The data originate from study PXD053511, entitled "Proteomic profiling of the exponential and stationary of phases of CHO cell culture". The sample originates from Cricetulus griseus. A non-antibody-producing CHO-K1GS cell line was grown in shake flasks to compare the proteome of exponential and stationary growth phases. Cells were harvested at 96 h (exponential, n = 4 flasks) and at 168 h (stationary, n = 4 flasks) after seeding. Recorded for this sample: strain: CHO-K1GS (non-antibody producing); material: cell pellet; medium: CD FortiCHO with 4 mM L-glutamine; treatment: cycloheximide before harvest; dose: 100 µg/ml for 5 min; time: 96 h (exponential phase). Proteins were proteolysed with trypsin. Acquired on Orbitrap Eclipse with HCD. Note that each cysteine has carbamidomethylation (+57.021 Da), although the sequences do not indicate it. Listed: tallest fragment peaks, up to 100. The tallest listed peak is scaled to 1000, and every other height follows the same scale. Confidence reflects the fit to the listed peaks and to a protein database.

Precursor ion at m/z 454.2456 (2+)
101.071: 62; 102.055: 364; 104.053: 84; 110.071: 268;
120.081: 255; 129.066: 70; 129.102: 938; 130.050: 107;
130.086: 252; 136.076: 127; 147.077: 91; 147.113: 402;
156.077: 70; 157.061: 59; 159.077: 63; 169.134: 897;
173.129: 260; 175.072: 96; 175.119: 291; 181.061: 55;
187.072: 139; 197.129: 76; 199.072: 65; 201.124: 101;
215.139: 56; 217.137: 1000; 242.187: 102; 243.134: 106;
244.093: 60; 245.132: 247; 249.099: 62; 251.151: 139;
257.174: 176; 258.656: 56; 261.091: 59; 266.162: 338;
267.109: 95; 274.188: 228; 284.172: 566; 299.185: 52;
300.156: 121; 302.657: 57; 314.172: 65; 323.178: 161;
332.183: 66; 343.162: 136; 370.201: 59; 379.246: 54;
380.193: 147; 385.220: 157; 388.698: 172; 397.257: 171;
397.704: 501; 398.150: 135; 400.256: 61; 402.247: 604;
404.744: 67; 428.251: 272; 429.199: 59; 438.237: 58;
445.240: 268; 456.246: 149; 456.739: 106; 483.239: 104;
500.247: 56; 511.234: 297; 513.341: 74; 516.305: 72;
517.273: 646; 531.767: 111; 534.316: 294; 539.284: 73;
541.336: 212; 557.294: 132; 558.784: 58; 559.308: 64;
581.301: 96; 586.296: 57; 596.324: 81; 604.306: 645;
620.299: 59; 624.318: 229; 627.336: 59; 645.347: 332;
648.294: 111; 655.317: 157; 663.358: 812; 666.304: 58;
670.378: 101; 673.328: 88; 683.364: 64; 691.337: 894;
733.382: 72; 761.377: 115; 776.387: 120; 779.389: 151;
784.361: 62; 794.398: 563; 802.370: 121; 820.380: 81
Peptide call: no reliable match
Neutral mass: 906.477 Da
A peptide near this m/z would explain some peaks: LKGELESSDQVR [z=3] - y1+ 175.119, b2+ 242.187, y2+ 274.188, y3+ 402.247, b4+ 428.251, y4+ 517.273, b5+ 541.336, y5+ 604.306, b6+ 670.378, y6+ 691.337, y7+ 820.380